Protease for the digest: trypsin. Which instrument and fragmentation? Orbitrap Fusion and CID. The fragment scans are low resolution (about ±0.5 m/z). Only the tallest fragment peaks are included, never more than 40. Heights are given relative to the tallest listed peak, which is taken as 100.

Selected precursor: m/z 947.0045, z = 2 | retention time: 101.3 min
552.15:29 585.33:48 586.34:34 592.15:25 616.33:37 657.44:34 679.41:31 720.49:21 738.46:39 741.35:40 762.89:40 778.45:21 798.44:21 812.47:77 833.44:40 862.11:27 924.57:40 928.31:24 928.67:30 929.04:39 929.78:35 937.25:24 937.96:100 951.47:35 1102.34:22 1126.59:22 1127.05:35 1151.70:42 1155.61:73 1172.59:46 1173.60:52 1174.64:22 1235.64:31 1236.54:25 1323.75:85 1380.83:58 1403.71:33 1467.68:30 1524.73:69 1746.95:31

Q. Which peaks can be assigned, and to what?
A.
616.33 → y_5
951.47 → y_8 +YTA
1155.61 → y_10 +GF
1323.75 → y_12 +PA
1380.83 → y_13 +G
1467.68 → y_14 +S
1524.73 → y_15 +G
762.89 → y_15++
812.47 → y_16++ +V
862.11 → y_17++ +V
738.46 → b_9
1746.95 → b_18
720.49 → b_9-H2O
778.45 → b_10-NH3
937.96 → p-H2O++

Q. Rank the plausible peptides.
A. VAVVGSGPAGFYTADQLLK
Probability: 0.99

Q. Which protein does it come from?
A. NADPH:adrenodoxin oxidoreductase, mitochondrial (AB1Y20_017249, A0AB34JMJ3), residues 15 to 33.